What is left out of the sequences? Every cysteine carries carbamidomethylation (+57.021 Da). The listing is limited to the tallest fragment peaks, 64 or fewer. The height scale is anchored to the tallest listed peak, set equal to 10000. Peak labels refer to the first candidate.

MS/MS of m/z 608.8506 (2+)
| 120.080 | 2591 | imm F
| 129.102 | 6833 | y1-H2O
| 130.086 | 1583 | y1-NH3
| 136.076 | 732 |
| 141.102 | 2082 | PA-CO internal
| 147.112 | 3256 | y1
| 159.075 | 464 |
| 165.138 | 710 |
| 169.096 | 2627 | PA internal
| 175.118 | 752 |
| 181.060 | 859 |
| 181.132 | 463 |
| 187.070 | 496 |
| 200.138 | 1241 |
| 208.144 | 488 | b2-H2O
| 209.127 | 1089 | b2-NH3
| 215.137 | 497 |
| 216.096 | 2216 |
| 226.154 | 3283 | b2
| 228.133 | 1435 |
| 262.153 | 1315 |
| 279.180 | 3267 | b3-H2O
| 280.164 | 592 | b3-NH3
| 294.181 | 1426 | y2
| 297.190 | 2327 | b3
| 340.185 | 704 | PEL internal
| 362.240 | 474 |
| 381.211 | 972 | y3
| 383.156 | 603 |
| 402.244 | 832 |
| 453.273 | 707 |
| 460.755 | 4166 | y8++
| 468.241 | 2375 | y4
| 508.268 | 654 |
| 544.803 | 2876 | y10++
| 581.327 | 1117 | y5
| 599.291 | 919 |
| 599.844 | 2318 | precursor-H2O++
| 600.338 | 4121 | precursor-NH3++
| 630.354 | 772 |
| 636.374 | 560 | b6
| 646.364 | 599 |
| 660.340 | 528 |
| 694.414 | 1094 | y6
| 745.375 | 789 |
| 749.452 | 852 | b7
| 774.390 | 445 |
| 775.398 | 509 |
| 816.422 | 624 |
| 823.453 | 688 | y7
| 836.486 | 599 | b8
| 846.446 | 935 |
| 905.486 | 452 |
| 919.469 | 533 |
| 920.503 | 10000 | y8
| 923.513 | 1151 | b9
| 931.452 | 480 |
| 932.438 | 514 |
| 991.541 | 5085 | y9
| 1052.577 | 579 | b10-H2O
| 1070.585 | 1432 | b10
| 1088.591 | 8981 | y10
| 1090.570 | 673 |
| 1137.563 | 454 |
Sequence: KPAPELISSFK, probability 99%
Share of listed intensity explained: 77%
Bonds covered: 10 of 10
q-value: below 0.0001
Protein match: AP-3 complex subunit beta (apb-3, O45718)
Residues: 560-570
Taxon: Caenorhabditis elegans
Neutral mass: 1215.687 Da

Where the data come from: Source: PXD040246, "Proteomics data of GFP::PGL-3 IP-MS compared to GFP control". Sample source (organism): Caenorhabditis elegans. Experimental condition: material: embryos; treatment: heat stress (26 °C); extract: GFP-Trap immunoprecipitation. Protease: trypsin. For these measurements the instrument was Orbitrap Exploris 480 and fragmentation was done by HCD.